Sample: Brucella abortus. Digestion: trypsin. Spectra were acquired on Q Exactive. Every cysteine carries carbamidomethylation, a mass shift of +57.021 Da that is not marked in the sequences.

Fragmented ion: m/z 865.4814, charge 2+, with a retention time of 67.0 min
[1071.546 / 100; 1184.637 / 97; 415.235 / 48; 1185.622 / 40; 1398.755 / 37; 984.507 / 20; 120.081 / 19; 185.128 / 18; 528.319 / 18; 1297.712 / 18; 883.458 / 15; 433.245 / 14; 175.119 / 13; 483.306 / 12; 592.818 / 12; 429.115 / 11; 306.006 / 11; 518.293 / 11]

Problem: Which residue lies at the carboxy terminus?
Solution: Arginine, written R.

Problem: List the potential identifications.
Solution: ALFTILSTHLDTIER
Certainty: 0.99

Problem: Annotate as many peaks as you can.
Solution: 175.12 = y1 | 518.29 = y4 | 883.46 = y7 | 984.51 = y8 | 1071.55 = y9 | 1184.64 = y10 | 592.82 = y10 2+ | 1297.71 = y11 | 1398.76 = y12 | 185.13 = b2 | 433.25 = b4 | 415.24 = b4-H2O | 528.32 = b5-H2O | 120.08 = imm. F

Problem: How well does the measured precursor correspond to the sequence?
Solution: Compared with the calculated m/z (865.4778), the error amounts to +4.2 ppm.

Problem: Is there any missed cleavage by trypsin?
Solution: No.

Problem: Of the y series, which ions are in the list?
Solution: y1, y4, y7, y8, y9, y10, y11 and y12.

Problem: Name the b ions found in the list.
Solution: b2 and b4.